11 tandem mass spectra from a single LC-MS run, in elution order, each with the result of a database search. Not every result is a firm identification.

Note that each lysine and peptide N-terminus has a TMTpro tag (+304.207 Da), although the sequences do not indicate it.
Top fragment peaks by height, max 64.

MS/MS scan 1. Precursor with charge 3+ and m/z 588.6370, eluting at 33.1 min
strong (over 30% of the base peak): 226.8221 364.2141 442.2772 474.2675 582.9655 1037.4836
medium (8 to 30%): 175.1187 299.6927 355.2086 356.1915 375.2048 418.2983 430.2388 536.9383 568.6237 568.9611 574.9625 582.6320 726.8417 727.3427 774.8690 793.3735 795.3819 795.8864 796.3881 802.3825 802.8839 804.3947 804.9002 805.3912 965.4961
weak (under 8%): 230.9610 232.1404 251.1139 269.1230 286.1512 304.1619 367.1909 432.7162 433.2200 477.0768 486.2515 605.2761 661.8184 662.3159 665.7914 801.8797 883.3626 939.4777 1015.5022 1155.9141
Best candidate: IHSEEDERPIGR + a sodium ion in place of a proton (+21.982 Da) (site open) - 90%
Peak assignments: 175.12 = y1, 232.14 = y2, 442.28 = y4, 299.69 = y5^2, 364.21 = y6^2, 432.72 = y7^2, 605.28 = y10^2, 418.30 = b1, 1037.48 = b6, 661.82 = b8^2, 355.21 = y6-H2O^2, 582.63 = precursor-H2O^3, 582.97 = precursor-NH3^3, 286.15 = int. ER, 433.22 = y7^2+i, 662.32 = b8^2+i

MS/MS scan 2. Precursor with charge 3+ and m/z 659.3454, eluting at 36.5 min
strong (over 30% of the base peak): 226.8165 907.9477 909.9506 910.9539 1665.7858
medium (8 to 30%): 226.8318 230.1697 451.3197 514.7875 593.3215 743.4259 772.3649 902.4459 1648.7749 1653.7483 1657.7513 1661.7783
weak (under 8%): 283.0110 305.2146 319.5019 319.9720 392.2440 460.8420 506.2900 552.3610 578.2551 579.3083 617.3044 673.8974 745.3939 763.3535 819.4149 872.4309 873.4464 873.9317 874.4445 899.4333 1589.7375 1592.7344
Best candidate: SNSPQ[Deamidated]EERYEK - 90%
Mass error: -0.0 ppm
Peak assignments: 451.32 = y1, 743.43 = y3, 514.79 = y5^2, 579.31 = y6^2, 392.24 = b1, 506.29 = b2, 593.32 = b3, 819.41 = b5, 617.30 = b8^2, 763.35 = b10^2, 305.21 = whole tag

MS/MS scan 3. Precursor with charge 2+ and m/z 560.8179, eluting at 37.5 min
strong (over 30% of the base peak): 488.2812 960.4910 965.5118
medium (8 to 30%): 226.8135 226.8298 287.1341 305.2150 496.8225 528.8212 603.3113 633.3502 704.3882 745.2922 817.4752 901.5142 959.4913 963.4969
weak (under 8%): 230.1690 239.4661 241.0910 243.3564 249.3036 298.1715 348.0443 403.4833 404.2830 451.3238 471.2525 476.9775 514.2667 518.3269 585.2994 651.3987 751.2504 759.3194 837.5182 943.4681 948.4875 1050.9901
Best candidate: VNN[Deamidated]AIER - 99%
Mass error: +0.3 ppm
Protein: AMP-ligase (Bd3151, Q6MIK4)
Location: 691-697
Peak assignments: 488.28 = y4, 603.31 = y5, 404.28 = b1, 518.33 = b2, 633.35 = b3, 704.39 = b4, 817.48 = b5, 287.13 = y2-NH3, 471.25 = y4-NH3, 585.30 = y5-H2O, 305.22 = whole tag

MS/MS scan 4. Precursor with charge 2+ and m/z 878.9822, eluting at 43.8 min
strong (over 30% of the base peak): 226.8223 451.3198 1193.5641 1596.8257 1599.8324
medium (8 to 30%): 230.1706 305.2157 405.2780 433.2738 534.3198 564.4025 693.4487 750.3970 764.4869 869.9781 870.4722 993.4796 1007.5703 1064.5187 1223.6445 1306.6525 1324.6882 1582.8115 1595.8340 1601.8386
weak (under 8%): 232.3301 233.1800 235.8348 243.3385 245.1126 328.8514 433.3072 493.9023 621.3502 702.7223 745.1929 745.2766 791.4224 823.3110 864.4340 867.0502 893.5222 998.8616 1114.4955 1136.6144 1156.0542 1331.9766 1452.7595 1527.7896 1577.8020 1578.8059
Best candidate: QTSQ[Deamidated]NEAELK - 98%
Mass error: -0.1 ppm
Peak assignments: 451.32 = y1, 564.40 = y2, 693.45 = y3, 764.49 = y4, 893.52 = y5, 1007.57 = y6, 1136.61 = y7, 1223.64 = y8, 1324.69 = y9, 433.27 = b1, 534.32 = b2, 621.35 = b3, 750.40 = b4, 864.43 = b5, 993.48 = b6, 1064.52 = b7, 1193.56 = b8, 1306.65 = b9, 433.31 = y1-H2O, 405.28 = a1, 869.98 = precursor-H2O^2, 870.47 = precursor-NH3^2, 305.22 = whole tag

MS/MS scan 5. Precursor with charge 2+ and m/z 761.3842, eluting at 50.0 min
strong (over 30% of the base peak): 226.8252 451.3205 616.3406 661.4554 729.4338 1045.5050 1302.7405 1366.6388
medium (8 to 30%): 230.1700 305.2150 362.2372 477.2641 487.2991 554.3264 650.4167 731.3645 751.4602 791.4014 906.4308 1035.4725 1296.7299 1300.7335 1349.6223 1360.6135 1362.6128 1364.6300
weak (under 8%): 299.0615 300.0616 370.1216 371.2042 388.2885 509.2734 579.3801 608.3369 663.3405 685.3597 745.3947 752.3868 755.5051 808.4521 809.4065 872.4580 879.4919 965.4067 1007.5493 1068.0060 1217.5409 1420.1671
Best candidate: GDWQN[Deamidated]EVNVR - 99%
Mass error: -0.4 ppm
Peak assignments: 487.30 = y4, 616.34 = y5, 731.36 = y6, 1045.51 = y8, 362.24 = b1, 477.26 = b2, 663.34 = b3, 791.40 = b4, 906.43 = b5, 1035.47 = b6, 371.20 = y3-NH3, 752.39 = precursor-H2O^2, 305.22 = whole tag

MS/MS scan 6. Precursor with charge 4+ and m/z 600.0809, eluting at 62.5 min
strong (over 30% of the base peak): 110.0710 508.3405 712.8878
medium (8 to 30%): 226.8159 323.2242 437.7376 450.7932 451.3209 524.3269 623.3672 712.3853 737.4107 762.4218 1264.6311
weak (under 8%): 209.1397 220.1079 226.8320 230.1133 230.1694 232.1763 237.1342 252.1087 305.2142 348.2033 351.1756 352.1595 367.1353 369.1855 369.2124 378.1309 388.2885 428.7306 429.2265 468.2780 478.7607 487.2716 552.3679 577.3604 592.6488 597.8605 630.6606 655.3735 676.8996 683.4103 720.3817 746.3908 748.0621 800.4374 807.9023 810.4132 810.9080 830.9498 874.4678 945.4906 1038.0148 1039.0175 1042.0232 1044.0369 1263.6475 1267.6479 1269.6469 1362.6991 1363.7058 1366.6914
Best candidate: YKFFDDVHNN[Deamidated]GK - 99%
Mass error: -0.1 ppm
Protein: Serine protein kinase (prkA, Q6MR70)
Location: 72-83
Peak assignments: 451.32 = y1, 508.34 = y2, 623.37 = y3, 737.41 = y4, 369.21 = y4^2, 874.47 = y5, 437.74 = y5^2, 487.27 = y6^2, 468.28 = b1, 450.79 = b2^2, 524.33 = b3^2, 597.86 = b4^2, 655.37 = b5^2, 712.89 = b6^2, 762.42 = b7^2, 830.95 = b8^2, 945.49 = b10^2, 630.66 = b10^3, 720.38 = y4-NH3, 429.23 = y5-NH3^2, 478.76 = y6-NH3^2, 209.14 = int. VH-CO, 237.13 = int. VH, 252.11 = int. HN, 351.18 = int. VHN, 352.16 = int. DVH, 367.14 = int. HNN[Deamidated], 378.13 = int. FDD, 110.07 = imm(H), 305.21 = whole tag

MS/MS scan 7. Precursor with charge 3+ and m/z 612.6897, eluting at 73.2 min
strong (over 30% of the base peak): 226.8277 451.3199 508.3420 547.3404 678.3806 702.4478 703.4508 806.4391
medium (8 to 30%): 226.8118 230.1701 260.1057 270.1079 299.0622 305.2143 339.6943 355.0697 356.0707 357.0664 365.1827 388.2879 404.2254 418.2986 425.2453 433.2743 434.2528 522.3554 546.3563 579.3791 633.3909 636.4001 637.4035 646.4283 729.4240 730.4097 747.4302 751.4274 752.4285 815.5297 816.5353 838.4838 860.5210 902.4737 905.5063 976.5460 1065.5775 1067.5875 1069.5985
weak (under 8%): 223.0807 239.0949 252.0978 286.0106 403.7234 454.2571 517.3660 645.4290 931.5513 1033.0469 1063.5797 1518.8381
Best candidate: EIMQVALN[Ammonia-loss]QAK - 50%; alternatively EIMQVALNQ[Ammonia-loss]AK - 25%
The peaks do not settle the modification site.
Peak assignments (first sequence): 451.32 = y1, 522.36 = y2, 747.43 = y4, 860.52 = y5, 931.55 = y6, 434.25 = b1, 547.34 = b2, 678.38 = b3, 806.44 = b4, 905.51 = b5, 976.55 = b6, 633.39 = y3-NH3, 729.42 = y4-H2O, 730.41 = y4-NH3, 260.11 = int. MQ, 305.21 = whole tag

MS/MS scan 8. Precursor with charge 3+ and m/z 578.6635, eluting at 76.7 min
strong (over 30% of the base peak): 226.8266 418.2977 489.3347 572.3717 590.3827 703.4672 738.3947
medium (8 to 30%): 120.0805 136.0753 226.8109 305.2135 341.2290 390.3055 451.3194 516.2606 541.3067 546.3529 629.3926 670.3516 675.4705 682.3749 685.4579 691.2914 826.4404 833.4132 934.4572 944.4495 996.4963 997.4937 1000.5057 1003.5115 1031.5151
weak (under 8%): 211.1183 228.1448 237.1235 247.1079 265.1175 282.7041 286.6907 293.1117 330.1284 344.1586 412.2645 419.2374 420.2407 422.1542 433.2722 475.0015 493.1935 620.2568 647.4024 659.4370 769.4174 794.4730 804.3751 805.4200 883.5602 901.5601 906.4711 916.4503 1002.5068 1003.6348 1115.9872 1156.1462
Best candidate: unassigned

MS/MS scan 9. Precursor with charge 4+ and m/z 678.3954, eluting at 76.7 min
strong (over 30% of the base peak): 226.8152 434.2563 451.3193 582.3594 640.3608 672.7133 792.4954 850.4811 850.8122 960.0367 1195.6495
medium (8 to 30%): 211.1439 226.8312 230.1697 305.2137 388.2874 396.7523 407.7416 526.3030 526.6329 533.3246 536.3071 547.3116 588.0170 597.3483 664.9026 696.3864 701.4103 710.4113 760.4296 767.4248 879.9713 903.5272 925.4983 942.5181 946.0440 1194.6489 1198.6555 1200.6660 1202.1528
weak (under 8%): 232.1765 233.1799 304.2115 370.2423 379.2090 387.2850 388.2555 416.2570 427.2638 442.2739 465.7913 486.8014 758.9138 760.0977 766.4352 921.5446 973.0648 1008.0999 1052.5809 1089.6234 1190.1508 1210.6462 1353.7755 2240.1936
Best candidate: EVYASAKPTVLEPIMK with a sodium ion in place of a proton (+21.982 Da) (unlocalised) - 90%
Protein: Elongation factor G 2 (fusA2, Q6MP77)
Location: 594-609
Peak assignments: 451.32 = y1, 582.36 = y2, 792.50 = y4, 396.75 = y4^2, 1353.78 = y9, 1008.10 = y13^2, 1089.62 = y14^2, 434.26 = b1, 533.32 = b2, 696.39 = b3, 767.42 = b4, 925.50 = b6, 960.04 = b12^2, 305.21 = whole tag

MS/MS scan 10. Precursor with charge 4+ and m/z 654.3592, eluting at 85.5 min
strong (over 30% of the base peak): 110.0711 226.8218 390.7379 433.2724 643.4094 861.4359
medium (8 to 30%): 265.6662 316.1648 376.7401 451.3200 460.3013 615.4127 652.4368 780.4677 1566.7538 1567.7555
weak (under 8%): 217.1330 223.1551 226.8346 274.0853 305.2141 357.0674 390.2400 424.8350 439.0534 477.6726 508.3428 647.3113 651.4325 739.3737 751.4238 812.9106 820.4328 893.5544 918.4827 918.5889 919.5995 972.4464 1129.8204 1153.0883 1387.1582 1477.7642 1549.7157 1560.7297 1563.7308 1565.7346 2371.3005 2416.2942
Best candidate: QPLHIPFAIELYDNEGK + a sodium ion in place of a proton (+21.982 Da) (site open) - 90%
Peak assignments: 451.32 = y1, 508.34 = y2, 751.42 = y4, 647.31 = y8^2, 739.37 = y10^2, 812.91 = y11^2, 861.44 = y12^2, 433.27 = b1, 643.41 = b3, 780.47 = b4, 390.74 = b4^2, 893.55 = b5, 615.41 = a3, 316.16 = int. PFA, 110.07 = imm(H), 305.21 = whole tag

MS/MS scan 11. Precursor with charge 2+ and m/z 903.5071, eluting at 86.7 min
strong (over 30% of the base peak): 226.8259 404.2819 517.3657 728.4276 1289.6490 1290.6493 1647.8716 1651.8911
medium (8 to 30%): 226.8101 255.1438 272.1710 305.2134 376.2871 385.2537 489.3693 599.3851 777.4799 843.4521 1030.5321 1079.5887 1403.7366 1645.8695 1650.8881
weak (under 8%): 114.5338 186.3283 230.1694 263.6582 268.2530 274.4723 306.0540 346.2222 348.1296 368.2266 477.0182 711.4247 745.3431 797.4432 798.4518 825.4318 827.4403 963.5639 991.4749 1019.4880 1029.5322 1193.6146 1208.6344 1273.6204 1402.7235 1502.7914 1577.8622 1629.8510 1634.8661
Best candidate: VIPYWN[Deamidated]ETILPR - 99%
Mass error: -2.9 ppm
Peak assignments: 272.17 = y2, 385.25 = y3, 599.39 = y5, 728.43 = y6, 843.45 = y7, 1029.53 = y8, 1289.65 = y10, 1402.72 = y11, 404.28 = b1, 517.37 = b2, 777.48 = b4, 963.56 = b5, 255.14 = y2-NH3, 368.23 = y3-NH3, 1403.74 = b9-H2O, 376.29 = a1, 489.37 = a2, 305.21 = whole tag

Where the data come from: Proteins were subjected to digestion with trypsin. The instrument was Orbitrap Fusion Lumos.